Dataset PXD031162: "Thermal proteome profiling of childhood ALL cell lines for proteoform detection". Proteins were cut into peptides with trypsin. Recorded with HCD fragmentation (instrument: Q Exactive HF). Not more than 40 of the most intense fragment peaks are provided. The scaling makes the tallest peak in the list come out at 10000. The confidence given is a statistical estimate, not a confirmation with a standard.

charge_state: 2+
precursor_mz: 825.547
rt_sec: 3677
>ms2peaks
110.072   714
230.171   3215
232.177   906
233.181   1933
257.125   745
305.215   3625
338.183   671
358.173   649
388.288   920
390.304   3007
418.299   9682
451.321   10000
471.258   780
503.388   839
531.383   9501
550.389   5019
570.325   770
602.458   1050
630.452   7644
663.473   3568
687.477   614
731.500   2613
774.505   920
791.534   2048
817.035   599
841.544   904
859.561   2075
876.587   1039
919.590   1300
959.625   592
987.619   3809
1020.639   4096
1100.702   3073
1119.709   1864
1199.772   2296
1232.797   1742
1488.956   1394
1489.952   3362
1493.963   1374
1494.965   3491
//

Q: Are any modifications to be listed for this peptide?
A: Yes, the peptide is modified: a TMTpro tag on the N-terminus and a TMTpro tag on K9.

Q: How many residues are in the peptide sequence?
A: Residue count: 9.

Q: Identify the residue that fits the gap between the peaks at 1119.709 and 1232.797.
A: The spacing of 113.088 matches leucine or isoleucine (L/I), whose residue mass is 113.084.

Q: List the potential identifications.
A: [TMTpro]-LLVTQQLVK[TMTpro]
Estimated confidence: almost certain, 99%

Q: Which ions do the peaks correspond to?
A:
- y1, 451.321
- y2, 550.389
- y3, 663.473
- y4, 791.534
- y5, 919.590
- y6, 1020.639
- y7, 1119.709
- y8, 1232.797
- b1, 418.299
- b2, 531.383
- b3, 630.452
- b4, 731.500
- b5, 859.561
- b6, 987.619
- b7, 1100.702
- b8, 1199.772
- y4-17, 774.505
- b5-18, 841.544
- a1, 390.304
- a2, 503.388
- a3, 602.458
- a6, 959.625
- parent-17^2, 817.035
- int(QQ), 257.125
- int(TQQ), 358.173
- int(TQQL), 471.258
- tag ion, 305.215

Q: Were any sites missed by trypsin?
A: None present.

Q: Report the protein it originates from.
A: Cullin-associated NEDD8-dissociated protein 1 (CAND1, Q86VP6), residues 540 to 548.

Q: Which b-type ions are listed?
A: b1, b2, b3, b4, b5, b6, b7 and b8.